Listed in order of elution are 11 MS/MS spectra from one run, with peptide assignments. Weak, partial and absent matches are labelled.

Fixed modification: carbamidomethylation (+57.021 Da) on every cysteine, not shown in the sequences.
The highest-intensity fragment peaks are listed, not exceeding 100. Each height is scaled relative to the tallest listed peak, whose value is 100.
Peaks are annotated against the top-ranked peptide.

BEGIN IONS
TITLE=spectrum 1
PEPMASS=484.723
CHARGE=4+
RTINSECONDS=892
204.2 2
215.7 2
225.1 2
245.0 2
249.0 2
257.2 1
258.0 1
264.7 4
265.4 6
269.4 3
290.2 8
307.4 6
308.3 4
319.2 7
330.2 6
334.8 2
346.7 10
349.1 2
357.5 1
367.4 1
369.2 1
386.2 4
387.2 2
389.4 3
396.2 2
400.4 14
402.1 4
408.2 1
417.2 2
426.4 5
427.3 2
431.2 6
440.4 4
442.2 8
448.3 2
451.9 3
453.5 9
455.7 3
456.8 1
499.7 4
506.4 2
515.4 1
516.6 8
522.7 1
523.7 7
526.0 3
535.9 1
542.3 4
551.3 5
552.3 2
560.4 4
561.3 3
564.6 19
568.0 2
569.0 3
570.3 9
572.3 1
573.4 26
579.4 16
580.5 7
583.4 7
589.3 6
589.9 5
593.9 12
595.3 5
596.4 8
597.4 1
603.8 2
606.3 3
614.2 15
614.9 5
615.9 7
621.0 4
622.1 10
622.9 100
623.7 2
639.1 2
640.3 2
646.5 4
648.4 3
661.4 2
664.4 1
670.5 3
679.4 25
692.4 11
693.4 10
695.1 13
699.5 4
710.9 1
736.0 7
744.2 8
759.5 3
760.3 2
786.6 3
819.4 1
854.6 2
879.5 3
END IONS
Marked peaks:
ion	m/z
y(2)	204.2
y(3)	319.2
y(5)	579.4
y(5)^2+	290.2
y(6)	692.4
y(6)^2+	346.7
b(3)	426.4
b(10)^2+	573.4
b(11)^2+	622.9
b(12)^2+	679.4
b(12)^3+	453.5
b(11)-H2O^2+ or b(11)-NH3^2+	614.2
b(3) 13C	427.3
y(5) 13C	580.5
Proposed peptide: KCHTCQN(deam)GGTVILM(ox)DGK [high]
Calculated mass: 1934.8649 Da | Bond coverage: 6 of 16

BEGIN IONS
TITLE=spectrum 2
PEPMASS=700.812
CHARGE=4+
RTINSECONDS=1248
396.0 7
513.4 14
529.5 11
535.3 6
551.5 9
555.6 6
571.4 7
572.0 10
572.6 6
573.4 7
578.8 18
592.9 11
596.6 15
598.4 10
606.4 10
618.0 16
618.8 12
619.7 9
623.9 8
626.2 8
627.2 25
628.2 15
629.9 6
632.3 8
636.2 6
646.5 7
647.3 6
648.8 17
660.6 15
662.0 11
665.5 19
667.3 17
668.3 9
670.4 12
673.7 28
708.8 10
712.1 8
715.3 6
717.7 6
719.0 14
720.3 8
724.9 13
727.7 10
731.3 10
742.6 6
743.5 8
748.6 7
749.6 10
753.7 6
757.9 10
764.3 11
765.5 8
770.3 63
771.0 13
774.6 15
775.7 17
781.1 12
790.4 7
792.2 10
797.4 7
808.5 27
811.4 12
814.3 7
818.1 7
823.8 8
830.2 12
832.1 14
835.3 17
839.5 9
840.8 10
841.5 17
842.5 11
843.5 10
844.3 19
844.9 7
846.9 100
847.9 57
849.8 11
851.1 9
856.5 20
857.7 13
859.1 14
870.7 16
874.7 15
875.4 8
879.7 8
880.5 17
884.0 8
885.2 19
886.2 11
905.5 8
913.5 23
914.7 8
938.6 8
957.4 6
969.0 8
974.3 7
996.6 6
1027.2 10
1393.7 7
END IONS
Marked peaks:
ion	m/z
y(8)	938.6
y(11)^2+	598.4
y(18)^2+	1027.2
y(20)^3+	770.3
y(22)^3+	846.9
b(7)	844.3
b(12)^2+	774.6
Proposed peptide: CTDDVRPQDCYHGAGEQYRGTVSK as its M+1 isotope [very high]
Calculated mass: 2798.2137 Da | Bond coverage: 7 of 23

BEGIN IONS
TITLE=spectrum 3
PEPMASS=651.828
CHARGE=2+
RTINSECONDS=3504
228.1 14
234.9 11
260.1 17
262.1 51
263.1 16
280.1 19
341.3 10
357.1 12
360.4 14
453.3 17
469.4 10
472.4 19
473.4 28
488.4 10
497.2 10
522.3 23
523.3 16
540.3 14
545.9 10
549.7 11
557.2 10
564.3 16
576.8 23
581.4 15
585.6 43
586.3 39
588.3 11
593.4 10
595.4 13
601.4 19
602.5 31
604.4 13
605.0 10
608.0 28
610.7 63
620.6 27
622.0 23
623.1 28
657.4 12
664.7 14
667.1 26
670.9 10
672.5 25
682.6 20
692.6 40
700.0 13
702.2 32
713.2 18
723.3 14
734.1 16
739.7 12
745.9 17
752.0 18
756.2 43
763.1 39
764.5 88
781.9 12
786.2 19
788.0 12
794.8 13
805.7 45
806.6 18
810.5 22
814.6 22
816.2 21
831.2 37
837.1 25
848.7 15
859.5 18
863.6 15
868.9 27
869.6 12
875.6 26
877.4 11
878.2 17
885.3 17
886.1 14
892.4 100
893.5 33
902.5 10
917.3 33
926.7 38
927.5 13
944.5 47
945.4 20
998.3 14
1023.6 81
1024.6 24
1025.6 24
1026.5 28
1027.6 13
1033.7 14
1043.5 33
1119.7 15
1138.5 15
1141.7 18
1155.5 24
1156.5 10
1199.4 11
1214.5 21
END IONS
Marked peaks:
ion	m/z
y(2)	260.1
y(4)	472.4
y(5)	601.4
y(6)	764.5
y(7)	892.4
y(8)	1023.6
b(2)	280.1
b(5)	702.2
b(6)	831.2
b(7)	944.5
b(8)	1043.5
y(3)-H2O	341.3
b(2)-H2O	262.1
b(8)-NH3	1026.5
b(9)-H2O	1138.5
y(7) 13C	893.5
b(7) 13C	945.4
y(8) 13C	1024.6
b(8)-NH3 13C	1027.6
Proposed peptide: (fo)-NHMQYEIVIK [high]
Calculated mass: 1301.6438 Da | Bond coverage: 7 of 9

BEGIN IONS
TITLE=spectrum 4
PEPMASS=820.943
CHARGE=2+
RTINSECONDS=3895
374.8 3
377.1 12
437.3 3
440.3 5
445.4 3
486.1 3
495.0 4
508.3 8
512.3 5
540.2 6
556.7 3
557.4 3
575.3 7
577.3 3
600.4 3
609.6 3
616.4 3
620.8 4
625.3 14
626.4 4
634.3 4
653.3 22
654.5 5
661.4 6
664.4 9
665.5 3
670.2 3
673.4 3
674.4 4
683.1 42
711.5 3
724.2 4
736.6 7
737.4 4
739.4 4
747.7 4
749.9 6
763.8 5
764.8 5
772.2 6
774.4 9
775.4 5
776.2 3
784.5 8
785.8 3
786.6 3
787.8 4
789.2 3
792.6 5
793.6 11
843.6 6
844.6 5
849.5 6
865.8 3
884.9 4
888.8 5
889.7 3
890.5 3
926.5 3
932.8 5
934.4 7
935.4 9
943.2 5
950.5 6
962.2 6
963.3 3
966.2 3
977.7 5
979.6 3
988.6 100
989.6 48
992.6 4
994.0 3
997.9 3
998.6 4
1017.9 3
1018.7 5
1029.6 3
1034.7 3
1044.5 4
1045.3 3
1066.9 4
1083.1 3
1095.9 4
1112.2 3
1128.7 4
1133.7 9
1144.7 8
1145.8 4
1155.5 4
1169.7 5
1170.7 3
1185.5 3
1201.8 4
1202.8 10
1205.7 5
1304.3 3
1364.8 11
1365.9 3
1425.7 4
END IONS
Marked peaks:
ion	m/z
y(3)	437.3
y(4)	508.3
y(6)	664.4
y(9)	988.6
y(10)	1144.7
y(11)	1201.8
y(12)	1364.8
y(12)^2+	683.1
b(3)	440.3
b(5)	653.3
b(7)	849.5
b(9)	1034.7
b(10)	1133.7
y(7)-H2O	774.4
a(5)	625.3
b(5) 13C	654.5
y(6) 13C	665.5
y(9) 13C	989.6
y(10) 13C	1145.8
y(12) 13C	1365.9
Proposed peptide: YIYGK(fo)PVQGVAYVR [moderate]

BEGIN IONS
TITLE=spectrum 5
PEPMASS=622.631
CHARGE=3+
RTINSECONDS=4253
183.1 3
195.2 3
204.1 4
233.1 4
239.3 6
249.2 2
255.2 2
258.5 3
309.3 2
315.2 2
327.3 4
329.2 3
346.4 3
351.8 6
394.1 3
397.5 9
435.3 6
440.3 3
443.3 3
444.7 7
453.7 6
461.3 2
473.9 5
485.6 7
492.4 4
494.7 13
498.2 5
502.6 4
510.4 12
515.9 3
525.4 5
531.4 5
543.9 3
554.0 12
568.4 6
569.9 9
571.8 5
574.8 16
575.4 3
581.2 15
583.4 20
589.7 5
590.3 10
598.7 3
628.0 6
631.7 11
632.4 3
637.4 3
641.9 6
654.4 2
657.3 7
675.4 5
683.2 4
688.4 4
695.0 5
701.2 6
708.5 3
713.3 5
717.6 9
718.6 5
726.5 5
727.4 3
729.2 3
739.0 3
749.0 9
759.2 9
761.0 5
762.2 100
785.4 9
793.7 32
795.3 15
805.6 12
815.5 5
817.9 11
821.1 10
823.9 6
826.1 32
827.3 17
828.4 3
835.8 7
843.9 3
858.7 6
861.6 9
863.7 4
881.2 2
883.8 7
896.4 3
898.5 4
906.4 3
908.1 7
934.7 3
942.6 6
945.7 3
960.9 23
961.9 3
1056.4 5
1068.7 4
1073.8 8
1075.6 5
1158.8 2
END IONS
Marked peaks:
ion	m/z
y(4)	510.4
y(6)	793.7
y(12)^2+	762.2
y(13)^2+	826.1
y(14)^2+	861.6
b(9)	960.9
b(10)	1073.8
y(11)-H2O^2+	717.6
b(5)-H2O or y(6)^2+	397.5
b(9) 13C	961.9
Proposed peptide: SGAQATWT(fo)ELPWPHEK [moderate]; alternatively SGAQAT(fo)WTELPWPHEK [very low]
Positional isomers that this scan does not fully resolve.

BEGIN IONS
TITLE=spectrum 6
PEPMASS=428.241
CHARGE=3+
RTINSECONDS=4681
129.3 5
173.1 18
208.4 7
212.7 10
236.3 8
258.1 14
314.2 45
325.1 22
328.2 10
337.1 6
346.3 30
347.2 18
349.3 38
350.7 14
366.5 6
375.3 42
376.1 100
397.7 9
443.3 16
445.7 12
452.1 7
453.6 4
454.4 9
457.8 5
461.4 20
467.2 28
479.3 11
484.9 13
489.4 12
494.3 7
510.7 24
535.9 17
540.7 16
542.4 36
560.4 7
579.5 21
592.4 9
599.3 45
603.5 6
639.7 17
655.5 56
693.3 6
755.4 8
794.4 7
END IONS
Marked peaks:
ion	m/z
y(3)	376.1
y(4)	489.4
y(6)^2+	346.3
b(4)	479.3
b(5)	592.4
b(6)	693.3
b(7)	794.4
b(7)^2+	397.7
b(8)^2+	454.4
b(4)-H2O	461.4
Proposed peptide: (fo)-HLSLLTTLSNR [low]; alternatively HLS(fo)LLTTLSNR [very low]
Positional isomers that this scan does not fully resolve.

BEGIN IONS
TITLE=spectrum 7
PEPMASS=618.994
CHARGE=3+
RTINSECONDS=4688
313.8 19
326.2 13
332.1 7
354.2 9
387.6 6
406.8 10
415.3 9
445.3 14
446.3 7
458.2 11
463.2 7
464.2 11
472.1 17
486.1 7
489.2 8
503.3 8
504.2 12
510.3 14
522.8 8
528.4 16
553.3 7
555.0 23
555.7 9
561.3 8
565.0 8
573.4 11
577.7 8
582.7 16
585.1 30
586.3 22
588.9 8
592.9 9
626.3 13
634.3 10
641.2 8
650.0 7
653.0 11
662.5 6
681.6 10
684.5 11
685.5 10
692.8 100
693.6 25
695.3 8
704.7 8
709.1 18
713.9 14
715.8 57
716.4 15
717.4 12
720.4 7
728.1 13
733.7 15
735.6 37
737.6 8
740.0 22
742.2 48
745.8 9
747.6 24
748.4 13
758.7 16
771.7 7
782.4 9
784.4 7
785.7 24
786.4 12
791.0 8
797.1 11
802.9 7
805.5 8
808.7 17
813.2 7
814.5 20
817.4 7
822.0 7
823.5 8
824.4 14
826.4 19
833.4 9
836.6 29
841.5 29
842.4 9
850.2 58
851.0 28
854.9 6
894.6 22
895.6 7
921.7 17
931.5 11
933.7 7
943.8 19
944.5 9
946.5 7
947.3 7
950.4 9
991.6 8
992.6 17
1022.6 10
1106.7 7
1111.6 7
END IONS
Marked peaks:
ion	m/z
y(6)	684.5
y(9)^2+	528.4
y(10)^2+	585.1
y(13)^2+	742.2
y(14)^2+	785.7
y(15)^2+	850.2
b(15)^2+	784.4
b(5) or y(4)	472.1
y(12)^2+ or b(13)^2+	692.8
Proposed peptide: GVT(fo)SVSQIFHSPDLAIR [low]; alternatively GVTS(fo)VSQIFHSPDLAIR [very low]; alternatively (fo)-GVTSVSQIFHSPDLAIR [very low]
Positional isomers that this scan does not fully resolve.

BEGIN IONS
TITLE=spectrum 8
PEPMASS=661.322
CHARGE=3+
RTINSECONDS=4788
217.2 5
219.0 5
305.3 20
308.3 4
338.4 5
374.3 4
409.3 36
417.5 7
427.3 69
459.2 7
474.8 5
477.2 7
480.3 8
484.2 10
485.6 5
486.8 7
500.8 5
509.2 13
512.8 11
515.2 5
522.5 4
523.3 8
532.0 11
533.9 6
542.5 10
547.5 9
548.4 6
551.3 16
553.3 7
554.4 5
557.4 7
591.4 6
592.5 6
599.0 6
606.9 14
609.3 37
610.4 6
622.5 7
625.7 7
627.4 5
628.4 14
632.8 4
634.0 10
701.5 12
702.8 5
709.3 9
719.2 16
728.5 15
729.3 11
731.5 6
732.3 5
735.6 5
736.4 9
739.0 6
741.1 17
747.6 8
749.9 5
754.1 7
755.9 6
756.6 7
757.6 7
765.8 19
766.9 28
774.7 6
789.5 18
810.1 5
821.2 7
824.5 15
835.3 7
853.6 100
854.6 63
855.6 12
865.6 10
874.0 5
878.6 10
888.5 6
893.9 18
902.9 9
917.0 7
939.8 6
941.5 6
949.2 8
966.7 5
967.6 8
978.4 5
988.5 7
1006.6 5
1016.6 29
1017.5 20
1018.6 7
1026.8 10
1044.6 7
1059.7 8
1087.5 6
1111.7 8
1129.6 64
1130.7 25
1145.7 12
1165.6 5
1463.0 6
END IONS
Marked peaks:
ion	m/z
y(3)	409.3
y(4)	522.5
y(5)	609.3
y(5)^2+	305.3
y(6)	756.6
y(7)	853.6
y(8)	966.7
y(8)^2+	484.2
y(10)^2+	634.0
y(12)^2+	765.8
y(14)^2+	878.6
b(5)	553.3
b(8)	1016.6
b(8)^2+	509.2
y(5)-H2O	591.4
b(7)^2+ or y(7)^2+	427.3
b(9) or y(9)	1129.6
y(5) 13C	610.4
y(7) 13C	854.6
b(8) 13C	1017.5
Proposed peptide: EPQD(-h2o)TYHYLPFSLPHR [moderate]; alternatively E(-h2o)PQDTYHYLPFSLPHR [very low]
Positional isomers that this scan does not fully resolve.

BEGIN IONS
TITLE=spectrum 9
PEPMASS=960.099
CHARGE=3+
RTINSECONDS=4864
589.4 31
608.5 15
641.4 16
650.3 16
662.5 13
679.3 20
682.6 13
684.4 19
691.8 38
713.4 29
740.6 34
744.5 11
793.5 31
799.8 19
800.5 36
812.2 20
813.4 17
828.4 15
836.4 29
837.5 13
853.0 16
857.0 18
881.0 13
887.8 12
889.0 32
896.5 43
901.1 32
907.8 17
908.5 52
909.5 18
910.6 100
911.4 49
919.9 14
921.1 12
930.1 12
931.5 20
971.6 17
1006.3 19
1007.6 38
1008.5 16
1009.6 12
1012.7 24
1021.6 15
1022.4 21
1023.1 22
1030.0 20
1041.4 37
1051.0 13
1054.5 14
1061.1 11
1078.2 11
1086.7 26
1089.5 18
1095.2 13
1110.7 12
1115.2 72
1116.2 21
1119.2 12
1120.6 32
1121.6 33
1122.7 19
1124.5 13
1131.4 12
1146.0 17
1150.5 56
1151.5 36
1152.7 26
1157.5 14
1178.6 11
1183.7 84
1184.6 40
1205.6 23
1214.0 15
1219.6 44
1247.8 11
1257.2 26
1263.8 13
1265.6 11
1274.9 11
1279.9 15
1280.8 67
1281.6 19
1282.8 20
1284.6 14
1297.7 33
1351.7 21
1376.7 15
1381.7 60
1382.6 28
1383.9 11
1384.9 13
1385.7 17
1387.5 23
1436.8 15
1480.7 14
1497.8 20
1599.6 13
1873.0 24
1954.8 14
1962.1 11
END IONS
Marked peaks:
ion	m/z
y(6)	793.5
y(7)	908.5
y(8)	1007.6
y(9)	1120.6
y(10)	1280.8
y(11)	1381.7
y(18)^2+	1086.7
y(19)^2+	1115.2
y(20)^2+	1183.7
y(21)^3+	813.4
y(23)^3+	889.0
b(6)	650.3
b(8)	836.4
b(11)	1150.5
b(12)	1297.7
b(14)	1497.8
b(14)-H2O^2+	740.6
b(8) 13C	837.5
y(7) 13C	909.5
y(8) 13C	1008.5
b(11) 13C	1151.5
y(10) 13C	1281.6
y(11) 13C	1382.6
Proposed peptide: (fo)-ADVQAHGEGQEFSITCLVDEEEMKK [very low]

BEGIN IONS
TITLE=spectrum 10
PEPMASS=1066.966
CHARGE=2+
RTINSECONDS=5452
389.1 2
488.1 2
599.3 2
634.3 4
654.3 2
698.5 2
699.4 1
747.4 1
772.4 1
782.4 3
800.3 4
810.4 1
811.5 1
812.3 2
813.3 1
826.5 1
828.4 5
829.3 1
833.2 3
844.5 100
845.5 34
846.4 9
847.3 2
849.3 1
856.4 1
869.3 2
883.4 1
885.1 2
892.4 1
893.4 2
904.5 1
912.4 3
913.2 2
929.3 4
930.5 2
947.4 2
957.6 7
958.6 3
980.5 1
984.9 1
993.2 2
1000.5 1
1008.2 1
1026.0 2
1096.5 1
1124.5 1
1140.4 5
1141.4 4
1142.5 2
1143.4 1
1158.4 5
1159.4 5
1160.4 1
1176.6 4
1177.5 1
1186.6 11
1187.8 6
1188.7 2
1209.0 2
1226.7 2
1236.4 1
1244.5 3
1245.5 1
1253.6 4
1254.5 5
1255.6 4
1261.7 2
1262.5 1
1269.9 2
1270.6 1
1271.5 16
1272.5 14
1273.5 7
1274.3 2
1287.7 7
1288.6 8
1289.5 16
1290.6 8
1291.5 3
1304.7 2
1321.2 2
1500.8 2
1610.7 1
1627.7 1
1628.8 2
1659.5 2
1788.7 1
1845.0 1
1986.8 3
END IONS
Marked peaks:
ion	m/z
y(5)	634.3
y(7)	844.5
y(8)	957.6
y(10)	1186.6
y(11)	1287.7
b(8)	947.4
b(11)	1289.5
b(4)-H2O	488.1
b(7)-H2O	828.4
b(8)-H2O	929.3
b(10)-H2O	1158.4
b(11)-H2O	1271.5
b(7)-H2O 13C	829.3
y(7) 13C	845.5
b(8)-H2O 13C	930.5
y(8) 13C	958.6
b(11) 13C	1290.6
Proposed peptide: ECDTD(-h2o)GWTNDIPICEVVK [low]; alternatively ECD(-h2o)TDGWTNDIPICEVVK [very low]; alternatively ECDT(-h2o)DGWTNDIPICEVVK [very low]; alternatively E(-h2o)CDTDGWTNDIPICEVVK [very low]
Positional isomers that this scan does not fully resolve.

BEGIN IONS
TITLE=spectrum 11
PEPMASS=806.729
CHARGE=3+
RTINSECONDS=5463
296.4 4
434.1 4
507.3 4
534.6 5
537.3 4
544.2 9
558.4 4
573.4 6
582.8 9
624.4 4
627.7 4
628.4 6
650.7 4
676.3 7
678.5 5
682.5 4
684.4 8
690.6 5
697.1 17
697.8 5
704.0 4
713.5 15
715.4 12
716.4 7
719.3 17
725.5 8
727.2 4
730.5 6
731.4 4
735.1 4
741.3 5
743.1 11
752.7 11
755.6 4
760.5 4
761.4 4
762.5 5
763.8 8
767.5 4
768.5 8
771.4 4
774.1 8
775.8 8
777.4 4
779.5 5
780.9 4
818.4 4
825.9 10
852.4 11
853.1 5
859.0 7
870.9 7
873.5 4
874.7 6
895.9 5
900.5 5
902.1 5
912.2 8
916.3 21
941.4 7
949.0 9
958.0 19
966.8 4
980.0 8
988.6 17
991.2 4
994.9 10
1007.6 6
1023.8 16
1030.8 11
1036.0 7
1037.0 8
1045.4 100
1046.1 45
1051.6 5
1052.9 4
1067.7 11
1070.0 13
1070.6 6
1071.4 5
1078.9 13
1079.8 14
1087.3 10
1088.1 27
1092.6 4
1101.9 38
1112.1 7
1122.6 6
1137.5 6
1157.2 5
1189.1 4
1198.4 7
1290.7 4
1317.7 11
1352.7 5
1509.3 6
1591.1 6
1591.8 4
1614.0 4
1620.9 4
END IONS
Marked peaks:
ion	m/z
y(8)	873.5
y(9)	988.6
y(10)	1101.9
y(15)^2+	852.4
y(16)^2+	902.1
y(17)^2+	966.8
y(18)^2+	1030.8
y(19)^2+	1088.1
b(6)	715.4
b(11)	1317.7
b(6) 13C	716.4
Proposed peptide: DKDQEVLLQTFLDDAS(fo)PGDKR [moderate]

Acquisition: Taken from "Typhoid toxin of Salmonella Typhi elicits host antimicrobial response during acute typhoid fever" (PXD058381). The sample is from Homo sapiens. Conditions of this sample: material: blood plasma, immunodepleted of 14 abundant proteins. Proteins were cut into peptides with trypsin. Instrument and fragmentation method: LTQ Orbitrap Elite, CID. Fragment tolerance: 0.5 m/z.